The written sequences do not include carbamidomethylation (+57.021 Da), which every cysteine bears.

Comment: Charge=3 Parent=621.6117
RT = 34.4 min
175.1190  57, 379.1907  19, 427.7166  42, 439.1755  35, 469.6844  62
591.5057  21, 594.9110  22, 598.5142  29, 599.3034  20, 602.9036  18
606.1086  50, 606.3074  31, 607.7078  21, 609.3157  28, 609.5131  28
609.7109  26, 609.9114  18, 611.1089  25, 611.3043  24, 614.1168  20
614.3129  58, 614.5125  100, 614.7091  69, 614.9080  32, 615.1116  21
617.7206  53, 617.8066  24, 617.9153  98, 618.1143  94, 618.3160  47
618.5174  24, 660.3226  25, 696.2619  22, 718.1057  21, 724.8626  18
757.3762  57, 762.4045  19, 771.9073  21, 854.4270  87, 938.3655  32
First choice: (ac)-MHQPCANGAPPPHHVNG, 0.90
Molecular formula: C78H115N27O23S2; Error: +1.7 ppm; Intensity explained: 25%; Bond coverage: 6 of 16; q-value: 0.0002; Organism: Trichoplusia ni; Observed mass: 1861.813 Da; Order not shown by the fragments: M1-Q3, P4-C5, A6-G8, P12-G17
Peak identities:
175.1190  57 "?", 379.1907  19 "y7^2+", 427.7166  42 "y8^2+", 439.1755  35 "b3", 469.6844  62 "b8^2+"
591.5057  21 "?", 594.9110  22 "?", 598.5142  29 "?", 599.3034  20 "?", 602.9036  18 "?"
606.1086  50 "?", 606.3074  31 "?", 607.7078  21 "?", 609.3157  28 "?", 609.5131  28 "?"
609.7109  26 "?", 609.9114  18 "?", 611.1089  25 "?", 611.3043  24 "?", 614.1168  20 "?"
614.3129  58 "?", 614.5125  100 "?", 614.7091  69 "?", 614.9080  32 "?", 615.1116  21 "?"
617.7206  53 "?", 617.8066  24 "?", 617.9153  98 "?", 618.1143  94 "?", 618.3160  47 "?"
618.5174  24 "?", 660.3226  25 "y6", 696.2619  22 "b5", 718.1057  21 "?", 724.8626  18 "?"
757.3762  57 "y7", 762.4045  19 "?", 771.9073  21 "?", 854.4270  87 "y8", 938.3655  32 "b8"

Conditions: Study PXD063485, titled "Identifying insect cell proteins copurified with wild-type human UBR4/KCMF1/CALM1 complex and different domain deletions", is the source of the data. In terms of species, the sample is from Trichoplusia ni. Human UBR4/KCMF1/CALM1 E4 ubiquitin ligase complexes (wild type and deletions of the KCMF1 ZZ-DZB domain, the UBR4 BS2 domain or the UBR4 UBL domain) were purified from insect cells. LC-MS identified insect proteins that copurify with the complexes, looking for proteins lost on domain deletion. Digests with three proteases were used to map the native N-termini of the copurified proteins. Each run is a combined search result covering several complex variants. Protein digestion was performed with Asp-N. Fragmentation: HCD; instrument: Orbitrap Exploris 480.